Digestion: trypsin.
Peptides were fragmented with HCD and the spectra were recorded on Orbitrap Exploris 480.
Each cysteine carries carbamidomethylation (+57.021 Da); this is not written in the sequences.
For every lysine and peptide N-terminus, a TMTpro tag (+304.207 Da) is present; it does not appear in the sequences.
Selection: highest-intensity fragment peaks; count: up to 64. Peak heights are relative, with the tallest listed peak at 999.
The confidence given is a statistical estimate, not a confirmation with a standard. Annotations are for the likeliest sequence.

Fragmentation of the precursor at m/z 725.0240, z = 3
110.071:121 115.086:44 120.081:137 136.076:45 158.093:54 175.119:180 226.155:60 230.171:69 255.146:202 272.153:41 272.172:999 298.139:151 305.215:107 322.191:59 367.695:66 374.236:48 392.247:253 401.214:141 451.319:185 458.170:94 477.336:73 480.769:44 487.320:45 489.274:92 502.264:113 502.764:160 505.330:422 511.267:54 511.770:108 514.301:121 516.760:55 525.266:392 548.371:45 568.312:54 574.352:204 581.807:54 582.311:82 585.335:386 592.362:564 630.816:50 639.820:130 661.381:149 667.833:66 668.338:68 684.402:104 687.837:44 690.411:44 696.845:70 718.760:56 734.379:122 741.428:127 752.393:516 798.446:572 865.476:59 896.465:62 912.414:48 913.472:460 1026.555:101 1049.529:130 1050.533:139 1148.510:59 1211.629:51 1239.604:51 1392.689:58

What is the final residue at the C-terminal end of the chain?
The residue is arginine (R).

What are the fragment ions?
y1 +R (175.119) | y2 +P (272.172) | y3 +E (401.214) | y4 +L (514.301) | y5 +A (585.335) | y6 +V (684.402) | y7 +G (741.428) | y8 +G (798.446) | y9 +D (913.472) | y10 +L (1026.555) | b1 +S (392.247) | b2 +L (505.330) | b3 +S (592.362) | b4 +C (752.393) | b5 +L (865.476) | y1-NH3 (158.093) | y2-NH3 (255.146) | y5-NH3 (568.312) | b2-H2O (487.320) | b3-H2O (574.352) | b4-H2O (734.379) | b7-H3PO4 (1049.529) | a2 (477.336) | tag ion (305.215) | b7-H3PO4+i (1050.533)

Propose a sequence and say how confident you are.
SLSCLS(ph)DLDGGVALEPR, almost certain

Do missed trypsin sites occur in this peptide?
No.

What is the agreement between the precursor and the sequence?
Error in ppm: +2.0 (calculated m/z 725.0226).